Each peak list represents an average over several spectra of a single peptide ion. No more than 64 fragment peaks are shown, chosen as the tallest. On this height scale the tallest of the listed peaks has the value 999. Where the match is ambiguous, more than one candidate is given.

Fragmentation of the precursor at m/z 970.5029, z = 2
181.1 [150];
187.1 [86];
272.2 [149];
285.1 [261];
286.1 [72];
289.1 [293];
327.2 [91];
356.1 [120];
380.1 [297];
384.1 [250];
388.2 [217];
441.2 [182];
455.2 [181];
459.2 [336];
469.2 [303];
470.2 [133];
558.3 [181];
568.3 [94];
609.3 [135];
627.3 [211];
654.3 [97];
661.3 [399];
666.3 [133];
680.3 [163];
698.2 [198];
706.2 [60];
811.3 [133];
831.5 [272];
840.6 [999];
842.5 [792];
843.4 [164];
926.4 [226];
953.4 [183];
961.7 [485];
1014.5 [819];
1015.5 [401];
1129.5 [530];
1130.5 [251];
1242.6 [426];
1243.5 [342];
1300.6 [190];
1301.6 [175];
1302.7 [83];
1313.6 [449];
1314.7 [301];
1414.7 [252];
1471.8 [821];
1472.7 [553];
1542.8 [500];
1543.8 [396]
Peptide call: IFHAGTALDGDGNLVAVGGR (high)
Modifications: none
Formula: C84H134N26O27
Calculated mass: 1938.9912 Da
Bonds covered: 13 of 19
Stretches of unproven order: I1-F2, G10-D11, G12-L14, G18-R20
Fragment assignments: y3 289.1, y4 388.2, y5 459.2, y6 558.3, y9 842.5, y11 1014.5, y12 1129.5, y13 1242.6, y14 1313.6, y15 1414.7, y16 1471.8, y17 1542.8, y18++ 840.6, b4 469.2, b6 627.3, b7 698.2, b8 811.3, b9 926.4, y3-NH3 272.2, y7-NH3 654.3, y18-H2O++ 831.5, b3-H2O 380.1, b6-H2O 609.3, b7-H2O 680.3, a4 or y5-H2O 441.2, parent-H2O++ 961.7, y9 isotope 843.4, y11 isotope 1015.5, y12 isotope 1130.5, y13 isotope 1243.5, y14 isotope 1314.7, y16 isotope 1472.7, y17 isotope 1543.8

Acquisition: Sample: Zea mays. How were the ions fragmented? By HCD. Fragment m/z values are accurate only to about 0.5.